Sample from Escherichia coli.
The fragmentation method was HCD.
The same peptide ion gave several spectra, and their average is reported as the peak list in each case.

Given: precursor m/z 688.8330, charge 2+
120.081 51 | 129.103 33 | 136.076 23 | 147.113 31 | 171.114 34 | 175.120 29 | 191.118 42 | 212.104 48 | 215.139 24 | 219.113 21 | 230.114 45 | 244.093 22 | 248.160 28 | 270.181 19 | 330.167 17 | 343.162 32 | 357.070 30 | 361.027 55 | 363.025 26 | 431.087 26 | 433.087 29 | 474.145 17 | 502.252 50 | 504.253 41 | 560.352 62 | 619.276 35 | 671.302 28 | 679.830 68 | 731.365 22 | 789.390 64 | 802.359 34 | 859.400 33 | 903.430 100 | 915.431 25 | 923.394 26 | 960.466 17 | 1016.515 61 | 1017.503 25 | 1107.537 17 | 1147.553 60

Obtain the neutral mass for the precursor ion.
1375.651 Da, found by subtracting 1.00728 from the m/z and multiplying the difference by 2.

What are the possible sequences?
QTMLNVADNSGAR, probability 99%

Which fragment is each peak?
175.120 (y_1), 212.104 (b_2-H2O), 230.114 (b_2), 504.253 (y_5), 619.276 (y_6), 679.830 (parent-H2O++), 789.390 (y_8), 903.430 (y_9), 1016.515 (y_10), 1017.503 (y_10 iso1), 1147.553 (y_11)

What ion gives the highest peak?
It is y_9 at m/z 903.430: the last 9 residues (NVADNSGAR), charge 1+.

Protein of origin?
Large ribosomal subunit protein uL14 (rplN, P0ADY3), residues 5 to 17.

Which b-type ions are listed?
b2.

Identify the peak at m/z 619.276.
m/z 619.276 corresponds to y_6, i.e. the last 6 residues (DNSGAR), charge 1+.